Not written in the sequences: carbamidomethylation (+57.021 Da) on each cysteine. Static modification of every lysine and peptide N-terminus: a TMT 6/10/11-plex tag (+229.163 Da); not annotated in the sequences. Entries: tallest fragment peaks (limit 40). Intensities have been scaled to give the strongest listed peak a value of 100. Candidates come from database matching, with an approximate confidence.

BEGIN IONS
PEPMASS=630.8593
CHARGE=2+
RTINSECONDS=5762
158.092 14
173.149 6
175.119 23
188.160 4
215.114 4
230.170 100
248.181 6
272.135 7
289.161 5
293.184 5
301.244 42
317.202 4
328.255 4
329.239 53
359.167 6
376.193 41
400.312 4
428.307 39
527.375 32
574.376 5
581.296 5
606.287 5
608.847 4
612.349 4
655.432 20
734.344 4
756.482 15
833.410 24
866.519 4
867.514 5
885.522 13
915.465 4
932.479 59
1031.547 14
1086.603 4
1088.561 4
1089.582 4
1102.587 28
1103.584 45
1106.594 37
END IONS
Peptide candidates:
  VVVQTESGGR: 0.99
Elemental formula: C50[13C]4H94N15[15N]O18; Monoisotopic mass: 1259.7037 Da; Error: +0.3 ppm; Share of listed intensity explained: 74%; Bond coverage: 8 of 9; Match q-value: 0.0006; Neutral mass: 1259.704 Da; Order not fixed by the main ion series: none
Fragment assignments:
y1	175.12
y3	289.16
y4	376.19
y6	606.29
y7	734.34
y8	833.41
y9	932.48
b1	329.24
b2	428.31
b3	527.38
b4	655.43
b5	756.48
b6	885.52
b9	1086.60
y1-NH3	158.09
y2-NH3	215.11
y3-NH3	272.14
y4-NH3	359.17
b6-H2O	867.51
a1	301.24
a2	400.31
tag ion	230.17

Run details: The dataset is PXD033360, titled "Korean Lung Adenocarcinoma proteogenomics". In terms of species, the sample is from Homo sapiens. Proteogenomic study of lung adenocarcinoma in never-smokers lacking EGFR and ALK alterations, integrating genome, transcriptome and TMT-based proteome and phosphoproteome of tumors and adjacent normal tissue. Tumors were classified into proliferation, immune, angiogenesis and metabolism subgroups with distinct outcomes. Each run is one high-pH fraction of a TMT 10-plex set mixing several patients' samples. Sample details: material: lung tissue; clinical group: never-smoker lung adenocarcinoma without EGFR or ALK alteration; extract: tryptic peptides, high-pH reversed-phase fraction, global proteome; fraction: 15. Cleaved with trypsin. Instrument and fragmentation method: Q Exactive, HCD.